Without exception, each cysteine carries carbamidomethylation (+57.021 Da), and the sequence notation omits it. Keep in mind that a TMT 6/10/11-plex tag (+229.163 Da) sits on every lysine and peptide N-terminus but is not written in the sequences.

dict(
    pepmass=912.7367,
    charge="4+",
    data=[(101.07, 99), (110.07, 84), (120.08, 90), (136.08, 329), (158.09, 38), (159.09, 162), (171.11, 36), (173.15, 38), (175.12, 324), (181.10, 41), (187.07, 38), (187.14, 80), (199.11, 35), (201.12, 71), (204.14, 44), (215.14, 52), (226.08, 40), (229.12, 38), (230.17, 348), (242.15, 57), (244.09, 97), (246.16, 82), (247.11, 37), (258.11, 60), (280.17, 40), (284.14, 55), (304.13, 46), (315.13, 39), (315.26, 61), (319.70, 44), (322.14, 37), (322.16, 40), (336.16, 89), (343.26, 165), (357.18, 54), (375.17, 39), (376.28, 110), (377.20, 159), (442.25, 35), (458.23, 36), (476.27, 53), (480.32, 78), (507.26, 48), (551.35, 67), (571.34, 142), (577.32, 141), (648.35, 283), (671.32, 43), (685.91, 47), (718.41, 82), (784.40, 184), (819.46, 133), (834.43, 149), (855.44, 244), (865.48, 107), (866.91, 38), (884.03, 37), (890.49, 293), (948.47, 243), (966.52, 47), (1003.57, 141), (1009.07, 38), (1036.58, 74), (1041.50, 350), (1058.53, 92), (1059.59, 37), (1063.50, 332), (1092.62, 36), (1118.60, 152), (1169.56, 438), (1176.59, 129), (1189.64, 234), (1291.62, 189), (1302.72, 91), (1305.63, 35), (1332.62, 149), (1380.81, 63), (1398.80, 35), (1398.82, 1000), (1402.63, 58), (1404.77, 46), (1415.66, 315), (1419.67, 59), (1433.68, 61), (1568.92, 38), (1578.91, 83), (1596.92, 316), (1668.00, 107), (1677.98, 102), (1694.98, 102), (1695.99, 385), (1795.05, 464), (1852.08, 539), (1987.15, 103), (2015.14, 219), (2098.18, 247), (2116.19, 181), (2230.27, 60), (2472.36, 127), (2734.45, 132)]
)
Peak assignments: y1 +R = 175.12; y2 +A = 246.16; y3 +M = 377.20; y4 +V = 476.27; y5 +T = 577.32; y6 +A = 648.35; y7 +W = 834.43; y8 +N = 948.47; y9 +D = 1063.50; y10 +I = 1176.59; y11 +D = 1291.62; y12 +Q = 1419.67; b1 +I = 343.26; b2 +H = 480.32; b3 +A = 551.35; b4^2 +S = 319.70; b7^2 +SGT = 442.25; b10 +TGK = 1398.82; b12 +PT = 1596.92; b13 +V = 1695.99; b14 +V = 1795.05; b15 +G = 1852.08; b16 +Y = 2015.14; b17 +T = 2116.19; b20 +LQD = 2472.36; y1-17 = 158.09; b7-18 = 865.48; b8-18 = 966.52; b10-18 = 1380.81; b12-18 = 1578.91; b13-18 = 1677.98; b17-18 = 2098.18; a1 = 315.26; a12 = 1568.92; a13 = 1668.00; a16 = 1987.15; internal PT-28 = 171.11; internal PT-18 = 181.10; internal TL-28 = 187.14; internal PT = 199.11; internal TV = 201.12; internal TL = 215.14; internal DI = 229.12; internal LQ = 242.15; internal QD = 244.09; internal GYT-18 = 304.13; internal GYT = 322.14; internal LQD = 357.18; internal TLQD = 458.23; immonium Q = 101.07; immonium H = 110.07; immonium Y = 136.08; immonium W = 159.09; tag ion = 230.17
Peptide: IHASSGTTGKPTVVGYTLQDIDNWATVMAR, 0.99
Error: -0.2 ppm
Backbone bonds with an ion: 24 of 29
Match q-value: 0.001
Source protein: Phenylacetate-coenzyme A ligase (paaL1, Q0K6I9)
Measured neutral mass: 3646.918 Da
Stretches of unproven order: S5-T7, T8-K10, P11-T12

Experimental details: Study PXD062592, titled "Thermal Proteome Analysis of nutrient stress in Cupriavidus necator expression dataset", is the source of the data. The sample is from Cupriavidus necator H16. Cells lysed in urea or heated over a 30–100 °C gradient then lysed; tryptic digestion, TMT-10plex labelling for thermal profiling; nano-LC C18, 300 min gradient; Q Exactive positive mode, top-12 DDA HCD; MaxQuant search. Conditions of this sample: strain: H16; material: cells. The enzyme used for digestion was trypsin. Source instrument: Q Exactive. Fragment peaks have been charge-reduced to 1+ wherever their charge could be determined.